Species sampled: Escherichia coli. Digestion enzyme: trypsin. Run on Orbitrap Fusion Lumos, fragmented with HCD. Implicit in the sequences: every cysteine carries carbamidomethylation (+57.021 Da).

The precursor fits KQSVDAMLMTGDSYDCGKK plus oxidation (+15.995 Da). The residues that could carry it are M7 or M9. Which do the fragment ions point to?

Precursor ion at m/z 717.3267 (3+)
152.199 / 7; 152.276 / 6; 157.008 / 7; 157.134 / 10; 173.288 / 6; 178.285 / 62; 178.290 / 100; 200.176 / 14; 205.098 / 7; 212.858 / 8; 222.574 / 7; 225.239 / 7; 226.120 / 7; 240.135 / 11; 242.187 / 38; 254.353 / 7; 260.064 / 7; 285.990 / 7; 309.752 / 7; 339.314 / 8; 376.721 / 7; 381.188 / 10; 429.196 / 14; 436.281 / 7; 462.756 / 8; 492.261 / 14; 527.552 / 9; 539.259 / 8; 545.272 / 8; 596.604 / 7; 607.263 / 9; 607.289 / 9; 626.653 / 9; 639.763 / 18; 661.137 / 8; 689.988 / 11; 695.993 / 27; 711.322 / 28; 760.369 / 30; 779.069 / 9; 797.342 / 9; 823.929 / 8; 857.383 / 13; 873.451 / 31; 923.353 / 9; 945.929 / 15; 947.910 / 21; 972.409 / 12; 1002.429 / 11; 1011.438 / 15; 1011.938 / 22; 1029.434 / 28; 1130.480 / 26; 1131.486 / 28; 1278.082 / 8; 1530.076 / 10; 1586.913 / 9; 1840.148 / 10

The site of modification is M9; the peptide is KQSVDAMLM(ox)TGDSYDCGKK. Looking at b7+ at 760.369 and b8+ at 873.451, the match is with M9, not with M7.

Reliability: 99%
Interpreted peaks: 492.261 y4+, 607.289 y5+, 857.383 y7+, 429.196 y7++, 972.409 y8+, 1029.434 y9+, 1130.480 y10+, 1011.438 y18++, 760.369 b7+, 873.451 b8+, 1002.429 b18++, 240.135 b2-NH3+, 695.993 parent-CH4SO+++, 711.322 parent-H2O+++, 1011.938 y18++ isotope, 1131.486 y10+ isotope